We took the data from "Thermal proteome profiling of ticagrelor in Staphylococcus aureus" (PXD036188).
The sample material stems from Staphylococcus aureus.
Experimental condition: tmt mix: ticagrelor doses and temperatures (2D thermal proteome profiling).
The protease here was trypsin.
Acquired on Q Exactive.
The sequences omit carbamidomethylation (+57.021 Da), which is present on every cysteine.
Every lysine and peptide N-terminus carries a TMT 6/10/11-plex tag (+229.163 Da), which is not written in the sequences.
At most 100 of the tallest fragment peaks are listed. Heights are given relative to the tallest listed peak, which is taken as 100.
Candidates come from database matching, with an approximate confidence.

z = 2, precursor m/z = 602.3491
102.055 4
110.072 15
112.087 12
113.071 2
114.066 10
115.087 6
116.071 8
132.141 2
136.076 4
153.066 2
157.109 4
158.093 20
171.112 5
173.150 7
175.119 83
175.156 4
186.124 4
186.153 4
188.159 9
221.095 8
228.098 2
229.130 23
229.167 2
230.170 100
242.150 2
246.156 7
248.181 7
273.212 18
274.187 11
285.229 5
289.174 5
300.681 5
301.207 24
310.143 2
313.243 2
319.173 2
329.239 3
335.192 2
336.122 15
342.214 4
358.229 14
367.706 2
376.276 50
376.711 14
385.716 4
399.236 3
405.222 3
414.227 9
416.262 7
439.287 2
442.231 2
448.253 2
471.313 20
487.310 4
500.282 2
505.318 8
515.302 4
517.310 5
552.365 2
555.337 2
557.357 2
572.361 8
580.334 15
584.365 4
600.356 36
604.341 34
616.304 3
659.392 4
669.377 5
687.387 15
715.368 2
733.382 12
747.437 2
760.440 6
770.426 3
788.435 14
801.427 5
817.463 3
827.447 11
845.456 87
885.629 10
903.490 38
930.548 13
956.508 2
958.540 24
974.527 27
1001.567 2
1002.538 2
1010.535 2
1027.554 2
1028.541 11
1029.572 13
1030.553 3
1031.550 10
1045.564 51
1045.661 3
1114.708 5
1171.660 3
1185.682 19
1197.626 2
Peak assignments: imm(E) = 102.055 | imm(R-NH3) = 112.087 | y1-H2O = 157.109 | y1-NH3 = 158.093 | int. GL = 171.112 | y1 = 175.119 | y2-NH3 = 229.130 | cleaved tag = 230.170 | int. GIA = 242.150 | y2 = 246.156 | a1 = 273.212 | b1 = 301.207 | y3-NH3 = 342.214 | b2 = 358.229 | y4-NH3 = 399.236 | y4 = 416.262 | b3 = 471.313 | y5-NH3 = 500.282 | y5 = 517.310 | a4 = 572.361 | b4 = 600.356 | y6 = 604.341 | a5 = 659.392 | b5-H2O = 669.377 | b5 = 687.387 | y7-H2O = 715.368 | y7 = 733.382 | a6 = 760.440 | b6-H2O = 770.426 | b6 = 788.435 | a7 = 817.463 | b7-H2O = 827.447 | b7 = 845.456 | y9 = 903.490 | a8 = 930.548 | b8 = 958.540 | b9 = 1029.572
Peptide matches: {"AGLESTGIAR": "secure"}
Modified residues: only the fixed ones
Molecular formula: C48[13C]4H91N14[15N]O17
Theoretical neutral mass: 1202.6822 Da
Share of listed intensity explained: 61%
Backbone bonds with an ion: 9 of 9
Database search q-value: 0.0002
Order not shown by the fragments: none